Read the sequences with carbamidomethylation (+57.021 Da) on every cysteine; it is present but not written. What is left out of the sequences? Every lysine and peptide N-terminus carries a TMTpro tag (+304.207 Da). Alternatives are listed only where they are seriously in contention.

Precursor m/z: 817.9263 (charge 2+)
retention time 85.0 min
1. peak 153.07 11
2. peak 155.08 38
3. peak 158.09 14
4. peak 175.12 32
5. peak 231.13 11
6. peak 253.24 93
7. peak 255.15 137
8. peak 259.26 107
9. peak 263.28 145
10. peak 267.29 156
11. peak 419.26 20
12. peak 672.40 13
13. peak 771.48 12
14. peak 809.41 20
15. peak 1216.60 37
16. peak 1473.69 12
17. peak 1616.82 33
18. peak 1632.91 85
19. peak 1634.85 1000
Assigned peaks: 175.12 is y(1) +R, 1216.60 is y(11), 419.26 is b(1) +N, 672.40 is b(4) +PGV, 771.48 is b(5) +V, 158.09 is y(1)-NH3, 809.41 is prec-NH3 2+, 1634.85 is prec
Interpretation: NPGVVTCLDEAR
Conf.: 0.90
Mods: only the fixed ones
Elemental formula: C62[13C]7H116N18[15N]2O23S
Bonds covered: 4 of 11
Source protein: Ubiquitin-like modifier-activating enzyme 1 (Uba1, G3IBG3)
Location: 228-239
Observed mass: 1633.838 Da
Specificity: one end was not made by the enzyme
Order taken from the database: P2-V4, T6-A11

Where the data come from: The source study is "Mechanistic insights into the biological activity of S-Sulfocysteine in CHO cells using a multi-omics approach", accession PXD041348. The sample is from Cricetulus griseus. Sample details: run type: fraction series; strain: CHO-K1 GS; material: cells; extract: tryptic peptides, high pH reversed-phase fraction; fraction: fraction 2. Proteins were digested with trypsin. Instrument = timsTOF Pro.